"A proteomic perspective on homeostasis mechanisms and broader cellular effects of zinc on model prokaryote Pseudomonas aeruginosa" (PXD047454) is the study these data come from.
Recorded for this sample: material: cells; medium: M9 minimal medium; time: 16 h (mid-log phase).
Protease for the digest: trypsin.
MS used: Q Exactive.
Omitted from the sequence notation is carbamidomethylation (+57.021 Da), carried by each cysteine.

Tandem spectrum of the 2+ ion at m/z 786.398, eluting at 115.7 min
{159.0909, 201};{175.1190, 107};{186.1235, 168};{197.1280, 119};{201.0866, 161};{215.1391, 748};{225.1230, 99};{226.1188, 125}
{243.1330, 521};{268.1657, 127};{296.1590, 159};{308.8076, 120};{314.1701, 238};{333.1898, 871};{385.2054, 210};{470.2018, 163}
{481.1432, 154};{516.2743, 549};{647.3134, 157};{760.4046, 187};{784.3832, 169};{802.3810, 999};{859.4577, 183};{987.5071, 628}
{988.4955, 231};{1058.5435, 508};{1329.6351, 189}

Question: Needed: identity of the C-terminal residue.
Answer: Lysine, K.

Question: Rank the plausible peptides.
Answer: ELAAEAGKPAWDWK (prob. 99%)

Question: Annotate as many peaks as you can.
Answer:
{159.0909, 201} immonium W;{175.1190, 107} ?;{186.1235, 168} int. GK;{197.1280, 119} ?;{201.0866, 161} int. AE;{215.1391, 748} a2;{225.1230, 99} b2-H2O;{226.1188, 125} ?
{243.1330, 521} b2;{268.1657, 127} ?;{296.1590, 159} b3-H2O;{308.8076, 120} ?;{314.1701, 238} b3;{333.1898, 871} y2;{385.2054, 210} b4;{470.2018, 163} int. PAWD
{481.1432, 154} ?;{516.2743, 549} ?;{647.3134, 157} ?;{760.4046, 187} ?;{784.3832, 169} y6-H2O;{802.3810, 999} y6;{859.4577, 183} ?;{987.5071, 628} y8
{988.4955, 231} ?;{1058.5435, 508} y9;{1329.6351, 189} y12

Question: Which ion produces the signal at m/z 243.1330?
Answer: m/z 243.1330 corresponds to b2, i.e. the first 2 residues (EL), charge 1+.

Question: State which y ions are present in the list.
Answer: y2, y6, y8, y9 and y12.

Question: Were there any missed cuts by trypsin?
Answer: No missed cleavages.